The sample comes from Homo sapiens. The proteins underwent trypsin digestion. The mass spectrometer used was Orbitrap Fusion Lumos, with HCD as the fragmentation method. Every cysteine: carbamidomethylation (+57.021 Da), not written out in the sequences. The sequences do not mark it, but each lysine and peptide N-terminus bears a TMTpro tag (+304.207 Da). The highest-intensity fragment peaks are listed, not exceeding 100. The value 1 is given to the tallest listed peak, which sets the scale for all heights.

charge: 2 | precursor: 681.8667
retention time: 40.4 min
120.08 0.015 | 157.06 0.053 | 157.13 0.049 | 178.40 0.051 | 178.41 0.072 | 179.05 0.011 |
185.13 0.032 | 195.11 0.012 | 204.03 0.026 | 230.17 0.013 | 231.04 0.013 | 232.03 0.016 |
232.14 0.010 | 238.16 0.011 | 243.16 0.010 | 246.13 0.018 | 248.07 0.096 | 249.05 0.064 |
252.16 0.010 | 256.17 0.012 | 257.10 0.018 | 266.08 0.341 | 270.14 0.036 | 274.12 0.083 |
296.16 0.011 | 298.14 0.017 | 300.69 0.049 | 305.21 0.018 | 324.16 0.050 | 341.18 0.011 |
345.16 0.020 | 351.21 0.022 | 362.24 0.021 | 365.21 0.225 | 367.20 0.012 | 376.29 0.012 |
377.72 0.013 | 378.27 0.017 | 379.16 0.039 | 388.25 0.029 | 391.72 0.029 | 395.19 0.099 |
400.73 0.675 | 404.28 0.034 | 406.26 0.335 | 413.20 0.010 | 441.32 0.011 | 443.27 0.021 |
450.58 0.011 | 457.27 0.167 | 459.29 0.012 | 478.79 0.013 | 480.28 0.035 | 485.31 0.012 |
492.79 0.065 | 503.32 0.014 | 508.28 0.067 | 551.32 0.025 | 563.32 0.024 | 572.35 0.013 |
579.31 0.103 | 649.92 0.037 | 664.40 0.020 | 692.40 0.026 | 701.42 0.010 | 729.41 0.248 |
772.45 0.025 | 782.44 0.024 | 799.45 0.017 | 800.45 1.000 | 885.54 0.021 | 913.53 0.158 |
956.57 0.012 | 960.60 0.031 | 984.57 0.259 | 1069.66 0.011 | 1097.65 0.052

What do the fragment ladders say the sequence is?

With m/z 681.8667 and charge 2+, the precursor has a neutral mass of 1361.719 Da.

The b-ion series, read from the N-terminus, with a start of 1.007 (one proton):
b1 406.26: +405.25 = T with the terminal +304.21
b2 503.32: +97.06 = P
b4 729.41: +226.09 = maybe E + P; order not shown
b5 800.45: +71.04 = A
b6 913.53: +113.08 = L/I
b7 984.57: +71.04 = A
b8 1097.65: +113.08 = L/I
Subtract the last b ion from the whole peptide (MH+, less water): 247.07 = maybe C(+57.02) + S; order not shown

What the steps support is TP{226.09}ALAL{247.07}; they leave the rest open. Mass does not tell L from I, so L stands for either.

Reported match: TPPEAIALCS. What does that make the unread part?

- PE: calculated 226.095, observed 226.09
- C(cam)S: calculated 247.063, observed 247.07
Whole peptide: calculated 1361.719 Da, measured 1361.719.

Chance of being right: 0.99
Ion assignments:
internal AI-CO	157.13
internal AI	185.13
internal PP	195.11
internal LC-CO	246.13
y2-H2O	248.07
internal AIA	256.17
y2	266.08
internal LC	274.12
internal PEA	298.14
whole tag	305.21
internal PPE	324.16
internal ALC	345.16
a1	378.27
y3	379.16
internal PPEA	395.19
b1	406.26
b2-H2O	485.31
b2	503.32
internal PPEAI	508.28
internal PPEAIA	579.31
a4	701.42
b4	729.41
a5	772.45
b5-H2O	782.44
b5	800.45
a6	885.54
b6	913.53
a7	956.57
b7	984.57
a8	1069.66
b8	1097.65